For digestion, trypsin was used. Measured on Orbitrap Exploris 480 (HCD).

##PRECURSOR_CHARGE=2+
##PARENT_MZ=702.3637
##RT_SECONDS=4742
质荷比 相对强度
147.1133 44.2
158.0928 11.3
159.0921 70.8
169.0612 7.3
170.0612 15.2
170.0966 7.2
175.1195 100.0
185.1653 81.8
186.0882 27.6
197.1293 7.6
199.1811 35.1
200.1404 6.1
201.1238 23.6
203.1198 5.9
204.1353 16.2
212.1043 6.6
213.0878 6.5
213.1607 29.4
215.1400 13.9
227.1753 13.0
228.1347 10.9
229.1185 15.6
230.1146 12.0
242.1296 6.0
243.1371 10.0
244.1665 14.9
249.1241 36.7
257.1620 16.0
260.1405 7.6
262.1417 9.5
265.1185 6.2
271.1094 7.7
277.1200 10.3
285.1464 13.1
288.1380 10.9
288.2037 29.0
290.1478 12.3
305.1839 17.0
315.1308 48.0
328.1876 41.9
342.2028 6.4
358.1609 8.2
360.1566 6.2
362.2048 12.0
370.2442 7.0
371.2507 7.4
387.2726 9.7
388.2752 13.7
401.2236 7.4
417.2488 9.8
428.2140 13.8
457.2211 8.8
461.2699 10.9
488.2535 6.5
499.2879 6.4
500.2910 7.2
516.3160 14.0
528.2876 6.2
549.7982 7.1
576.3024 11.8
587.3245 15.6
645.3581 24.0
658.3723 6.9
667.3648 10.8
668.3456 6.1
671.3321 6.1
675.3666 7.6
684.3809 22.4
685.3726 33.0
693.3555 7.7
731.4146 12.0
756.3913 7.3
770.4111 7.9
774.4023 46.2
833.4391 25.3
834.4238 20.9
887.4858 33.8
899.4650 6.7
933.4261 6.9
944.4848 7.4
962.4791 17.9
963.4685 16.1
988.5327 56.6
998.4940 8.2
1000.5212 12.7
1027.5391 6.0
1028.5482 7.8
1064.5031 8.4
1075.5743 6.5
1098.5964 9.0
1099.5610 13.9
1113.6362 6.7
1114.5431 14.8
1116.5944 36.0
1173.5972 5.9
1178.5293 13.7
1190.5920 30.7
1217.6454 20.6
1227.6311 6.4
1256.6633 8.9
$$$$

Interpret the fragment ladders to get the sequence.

With a charge of 2+, the precursor at m/z 702.3637 amounts to 1402.713 Da as a neutral molecule.

y fragments, read from the C-terminus, starting with one water and one proton (19.018):
y1 175.1195: +156.1017 = R
y2 288.2037: +113.0842 = L/I
y3 417.2488: +129.0451 = E
y4 516.3160: +99.0672 = V
y5 645.3581: +129.0421 = E
y6 774.4023: +129.0442 = E
y7 887.4858: +113.0835 = L/I
y8 988.5327: +101.0469 = T
y9 1116.5944: +128.0617 = Q
y10 1217.6454: +101.0510 = T
From the end of the y ladder to the whole peptide (MH+): 186.07 = W

We match the spectrum to WTQTLEEVEIR, calculated mass 1402.709 Da. Caveat: nothing in these steps tells L from I.

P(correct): 0.99
Peak identities:
- y1-NH3, 158.0928
- immonium W, 159.0921
- y1, 175.1195
- a2, 260.1405
- b2, 288.1380
- y2, 288.2037
- internal VEI, 342.2028
- internal EEV, 358.1609
- y3, 417.2488
- y4-NH3, 499.2879
- y4, 516.3160
- y9-H2O^2, 549.7982
- y5, 645.3581
- p-H2O^2, 693.3555
- y6-H2O, 756.3913
- y6, 774.4023
- y7, 887.4858
- y8, 988.5327
- y9-NH3, 1099.5610
- y9, 1116.5944
- y10, 1217.6454
Probably mixed in: VIDLEGTVDVQSK [z=2] - y1 147.1133, b2 213.1607, b3 328.1876, y3 362.2048, y4 461.2699, y5 576.3024, y6 675.3666, y8 833.4391, y9 962.4791, y10 1075.5743, y11 1190.5920